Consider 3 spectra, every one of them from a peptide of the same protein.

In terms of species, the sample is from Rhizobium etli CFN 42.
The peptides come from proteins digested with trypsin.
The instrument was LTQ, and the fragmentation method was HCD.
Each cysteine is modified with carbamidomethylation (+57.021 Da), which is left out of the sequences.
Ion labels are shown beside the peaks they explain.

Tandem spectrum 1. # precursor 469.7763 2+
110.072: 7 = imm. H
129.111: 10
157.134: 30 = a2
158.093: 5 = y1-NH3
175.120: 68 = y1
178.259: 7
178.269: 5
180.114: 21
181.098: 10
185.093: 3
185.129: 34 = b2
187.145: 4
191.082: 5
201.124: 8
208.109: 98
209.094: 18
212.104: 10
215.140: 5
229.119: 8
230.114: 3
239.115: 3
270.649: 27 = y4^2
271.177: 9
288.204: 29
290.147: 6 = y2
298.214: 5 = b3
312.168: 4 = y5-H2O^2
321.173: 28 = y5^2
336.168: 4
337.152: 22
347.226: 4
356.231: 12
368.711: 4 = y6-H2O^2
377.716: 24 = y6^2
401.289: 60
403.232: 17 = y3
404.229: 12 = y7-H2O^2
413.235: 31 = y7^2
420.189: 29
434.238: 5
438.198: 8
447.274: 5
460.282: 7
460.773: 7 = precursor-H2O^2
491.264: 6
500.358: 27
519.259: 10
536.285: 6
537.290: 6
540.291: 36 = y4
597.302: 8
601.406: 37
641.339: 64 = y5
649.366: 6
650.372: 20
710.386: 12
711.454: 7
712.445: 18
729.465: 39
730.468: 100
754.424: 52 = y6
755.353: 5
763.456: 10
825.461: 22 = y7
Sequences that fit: {"LALTHLDR": "high"}

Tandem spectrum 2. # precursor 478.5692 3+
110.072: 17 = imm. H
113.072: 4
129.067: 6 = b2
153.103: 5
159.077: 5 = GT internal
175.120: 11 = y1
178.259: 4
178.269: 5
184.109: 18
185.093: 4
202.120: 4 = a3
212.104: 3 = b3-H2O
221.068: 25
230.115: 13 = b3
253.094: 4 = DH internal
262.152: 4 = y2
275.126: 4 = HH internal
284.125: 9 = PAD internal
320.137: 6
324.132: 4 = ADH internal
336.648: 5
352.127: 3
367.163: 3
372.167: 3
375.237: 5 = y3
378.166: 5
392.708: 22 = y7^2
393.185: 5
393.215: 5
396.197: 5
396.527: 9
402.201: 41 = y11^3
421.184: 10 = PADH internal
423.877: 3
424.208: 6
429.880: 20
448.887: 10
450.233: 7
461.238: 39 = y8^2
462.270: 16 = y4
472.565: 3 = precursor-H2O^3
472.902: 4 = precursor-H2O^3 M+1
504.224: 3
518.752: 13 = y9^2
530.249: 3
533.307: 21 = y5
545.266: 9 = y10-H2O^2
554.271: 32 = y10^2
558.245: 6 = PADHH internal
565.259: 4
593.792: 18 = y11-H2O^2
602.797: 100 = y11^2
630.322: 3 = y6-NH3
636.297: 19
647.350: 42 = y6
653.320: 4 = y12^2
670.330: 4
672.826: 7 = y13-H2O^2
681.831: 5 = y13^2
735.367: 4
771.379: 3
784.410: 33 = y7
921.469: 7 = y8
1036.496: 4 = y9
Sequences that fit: {"AGTPADHHNASLSR": "high"}

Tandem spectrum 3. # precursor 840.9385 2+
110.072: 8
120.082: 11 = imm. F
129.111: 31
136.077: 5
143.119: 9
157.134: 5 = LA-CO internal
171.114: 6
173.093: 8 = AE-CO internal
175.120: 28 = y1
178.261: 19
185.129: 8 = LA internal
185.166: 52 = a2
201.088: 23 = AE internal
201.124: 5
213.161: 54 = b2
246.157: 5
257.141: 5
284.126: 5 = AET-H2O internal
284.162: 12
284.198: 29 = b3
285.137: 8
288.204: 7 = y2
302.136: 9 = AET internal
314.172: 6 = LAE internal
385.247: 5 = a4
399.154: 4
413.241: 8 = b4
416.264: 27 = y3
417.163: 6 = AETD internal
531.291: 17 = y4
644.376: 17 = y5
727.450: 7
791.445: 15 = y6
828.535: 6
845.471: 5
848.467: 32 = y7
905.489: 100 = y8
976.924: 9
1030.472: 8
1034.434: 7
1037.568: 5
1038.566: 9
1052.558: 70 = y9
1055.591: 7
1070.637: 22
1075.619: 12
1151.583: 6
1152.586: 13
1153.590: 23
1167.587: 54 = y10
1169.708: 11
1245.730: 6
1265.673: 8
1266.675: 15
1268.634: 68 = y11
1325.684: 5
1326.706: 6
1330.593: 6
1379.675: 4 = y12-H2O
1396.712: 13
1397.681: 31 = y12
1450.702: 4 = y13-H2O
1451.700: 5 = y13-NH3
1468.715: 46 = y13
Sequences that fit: {"VLAETDFGGFLDQIR": "high"}

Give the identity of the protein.
Probable 3-oxoadipate enol-lactone hydrolase/4-carboxymuconolactone decarboxylase protein (RHE_PF00194, Q2JZA1).

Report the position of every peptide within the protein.
LALTHLDR (105-112), AGTPADHHNASLSR (142-155), VLAETDFGGFLDQIR (190-204).

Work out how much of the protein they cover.
Coverage by residue: 37 of 269 (14%).